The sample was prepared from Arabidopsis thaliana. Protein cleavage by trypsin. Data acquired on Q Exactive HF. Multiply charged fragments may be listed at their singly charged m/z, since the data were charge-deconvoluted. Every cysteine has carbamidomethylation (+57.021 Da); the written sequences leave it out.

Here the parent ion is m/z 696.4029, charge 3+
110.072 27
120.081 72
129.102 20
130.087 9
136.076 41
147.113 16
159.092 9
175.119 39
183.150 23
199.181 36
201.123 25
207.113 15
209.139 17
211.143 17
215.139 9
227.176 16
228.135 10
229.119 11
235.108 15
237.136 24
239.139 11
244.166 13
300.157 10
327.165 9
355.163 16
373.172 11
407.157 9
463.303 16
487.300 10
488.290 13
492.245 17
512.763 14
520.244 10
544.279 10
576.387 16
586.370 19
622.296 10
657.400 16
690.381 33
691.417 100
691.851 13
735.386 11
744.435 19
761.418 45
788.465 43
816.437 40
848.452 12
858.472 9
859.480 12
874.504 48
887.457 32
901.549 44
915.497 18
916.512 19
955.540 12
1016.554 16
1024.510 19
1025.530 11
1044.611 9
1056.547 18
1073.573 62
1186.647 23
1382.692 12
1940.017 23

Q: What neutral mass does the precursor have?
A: 2086.187 Da, which is the difference m/z − 1.00728 multiplied by 3.

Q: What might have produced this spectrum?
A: HVLLLDPILGTGNSAVQAIR
P(correct): 0.99

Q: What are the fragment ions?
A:
  175.119 y1
  487.300 y4
  586.370 y5
  657.400 y6
  744.435 y7
  858.472 y8
  915.497 y9
  1016.554 y10
  1073.573 y11
  1186.647 y12
  237.136 b2
  463.303 b4
  576.387 b5
  691.417 b6
  788.465 b7
  901.549 b8
  1056.547 y11-NH3
  690.381 y14-NH3++
  209.139 a2
  183.150 int PI-CO
  199.181 int LL-CO
  201.123 int LD-CO
  211.143 int PI
  227.176 int LL
  228.135 int VQ
  229.119 int LD
  110.072 H immonium

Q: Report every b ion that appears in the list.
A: b2, b4, b5, b6, b7 and b8.

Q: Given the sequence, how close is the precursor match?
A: The error is -1.4 ppm, given a calculated m/z of 696.4039.

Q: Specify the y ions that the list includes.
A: y1, y4, y5, y6, y7, y8, y9, y10, y11 and y12.

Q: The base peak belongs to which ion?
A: The peak at m/z 691.417 is assigned to b6, which represents the first 6 residues (HVLLLD), charge 1+.